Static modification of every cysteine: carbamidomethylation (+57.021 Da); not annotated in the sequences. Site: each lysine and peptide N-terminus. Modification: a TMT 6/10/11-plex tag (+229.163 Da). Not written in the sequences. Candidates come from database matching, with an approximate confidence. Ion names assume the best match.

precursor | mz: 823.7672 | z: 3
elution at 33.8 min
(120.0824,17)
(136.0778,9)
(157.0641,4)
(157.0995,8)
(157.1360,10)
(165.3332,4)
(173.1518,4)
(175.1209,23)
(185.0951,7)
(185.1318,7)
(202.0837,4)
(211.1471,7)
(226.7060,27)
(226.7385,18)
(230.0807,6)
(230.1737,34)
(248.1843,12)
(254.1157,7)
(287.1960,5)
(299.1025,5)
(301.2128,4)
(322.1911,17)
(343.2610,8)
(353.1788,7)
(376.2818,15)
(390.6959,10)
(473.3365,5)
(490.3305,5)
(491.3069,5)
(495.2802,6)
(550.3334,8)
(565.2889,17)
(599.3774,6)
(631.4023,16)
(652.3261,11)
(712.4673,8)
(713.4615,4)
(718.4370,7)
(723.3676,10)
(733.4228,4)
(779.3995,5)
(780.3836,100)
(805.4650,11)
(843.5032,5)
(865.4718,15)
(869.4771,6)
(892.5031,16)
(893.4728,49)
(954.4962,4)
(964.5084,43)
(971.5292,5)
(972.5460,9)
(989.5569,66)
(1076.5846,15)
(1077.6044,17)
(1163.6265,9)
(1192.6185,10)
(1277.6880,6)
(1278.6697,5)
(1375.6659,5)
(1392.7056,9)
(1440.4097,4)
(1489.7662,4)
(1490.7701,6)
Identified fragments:
b6	780.3836
y9	989.5569
b7	893.4728
b8	964.5084
whole tag	230.1737
y1	175.1209
imm. F	120.0824
b9	1077.6044
y2	322.1911
b3	565.2889
y5	631.4023
y8	892.5031
y10	1076.5846
y17-NH3 2+	865.4718
b4	652.3261
y7	805.4650
b5	723.3676
IA-CO internal	157.1360
b10	1192.6185
imm. Y	136.0778
y13	1392.7056
y9-NH3	972.5460
y11	1163.6265
SP-CO internal	157.0995
SP internal	185.0951
y6	718.4370
PL internal	211.1471
IA internal	185.1318
y9 2+	495.2802
y12	1277.6880
DN internal	230.0807
b1	287.1960
y9-H2O	971.5292
b12-H2O	1375.6659
NS internal	202.0837
Candidates, best first: {"GYDSAGIAIDNSSPSSSPLVFR": "confident"}
Modifications: only the fixed ones
Chemical formula: C105[13C]4H170N27[15N]O37
Calculated mass: 2468.2386 Da
Bond coverage: 18 of 21
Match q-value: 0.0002
From protein: Glutamine--fructose-6-phosphate aminotransferase [isomerizing] 1 (GFAT1, Q9LIP9)
Position in protein: 34-55
Species: Arabidopsis thaliana
Neutral mass: 2468.280 Da
Residues the ladder does not order: Y2-D3, P18-V20

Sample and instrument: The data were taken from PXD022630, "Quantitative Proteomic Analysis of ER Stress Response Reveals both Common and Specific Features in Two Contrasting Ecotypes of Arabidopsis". organism=Arabidopsis thaliana. Conditions of this sample: material: whole seedlings. Proteins were digested with trypsin. MS/MS on Q Exactive, fragmentation by HCD.